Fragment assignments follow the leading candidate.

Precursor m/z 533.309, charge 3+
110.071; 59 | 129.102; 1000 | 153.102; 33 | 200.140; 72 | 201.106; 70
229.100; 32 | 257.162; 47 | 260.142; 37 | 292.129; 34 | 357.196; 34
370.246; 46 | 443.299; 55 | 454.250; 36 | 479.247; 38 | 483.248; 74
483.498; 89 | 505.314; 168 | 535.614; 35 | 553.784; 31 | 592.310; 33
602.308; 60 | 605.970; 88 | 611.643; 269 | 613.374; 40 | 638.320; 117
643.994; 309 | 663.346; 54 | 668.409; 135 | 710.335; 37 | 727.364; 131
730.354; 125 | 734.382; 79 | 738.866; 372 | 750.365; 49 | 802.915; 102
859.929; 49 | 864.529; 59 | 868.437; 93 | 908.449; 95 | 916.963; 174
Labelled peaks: 129.10 y1-H2O | 668.41 y6 | 734.38 b9 | 864.53 y8 | 443.30 y4 | 663.35 b8 | 592.31 b7
Top candidate: APSPAPAAAPVPQPAKK
Est. probability: 90%
Close rivals: none in contention
Modified residues: none; Chemical formula: C73H120N20O20; Theoretical neutral mass: 1596.8988 Da; Explained intensity: 32%; From protein: Uncharacterized protein (Amuc_1485, B2UL34); Position in protein: 272-288; Measured neutral mass: 1596.905 Da; Order taken from the database: A1-A7, P10-V11, P12-Q13, P14-K17

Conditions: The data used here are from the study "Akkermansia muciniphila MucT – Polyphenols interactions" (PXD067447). The sample was sourced from Akkermansia muciniphila ATCC BAA-835. Recorded for this sample: strain: MucT (ATCC BAA-835); material: cells; medium: basal medium; treatment: vehicle control; time: 12 h. Peptides were produced with trypsin as the protease. Peptides were fragmented with HCD and the spectra were recorded on Orbitrap Exploris 480.